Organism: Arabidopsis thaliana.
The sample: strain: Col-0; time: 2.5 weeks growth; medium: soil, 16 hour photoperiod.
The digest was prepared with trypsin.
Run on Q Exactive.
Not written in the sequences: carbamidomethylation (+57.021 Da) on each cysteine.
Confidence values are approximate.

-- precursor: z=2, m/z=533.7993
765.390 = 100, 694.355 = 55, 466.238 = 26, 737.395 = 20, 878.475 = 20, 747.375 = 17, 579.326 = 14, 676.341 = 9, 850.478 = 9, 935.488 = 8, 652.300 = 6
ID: HSQLLDAIGL
Confidence: almost certain
PTMs: none | Formula: C47H79N13O15 | Calculated mass: 1065.5819 Da | Matched intensity: 98% | Backbone bonds with an ion: 6 of 9 | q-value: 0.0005 | Residues the ladder does not order: H1-L4
Fragment assignments:
765.390 = 100 (b7), 694.355 = 55 (b6), 466.238 = 26 (b4), 737.395 = 20 (a7), 878.475 = 20 (b8), 747.375 = 17 (b7-H2O), 579.326 = 14 (b5), 676.341 = 9 (b6-H2O), 850.478 = 9 (a8), 935.488 = 8 (b9), 652.300 = 6 (?)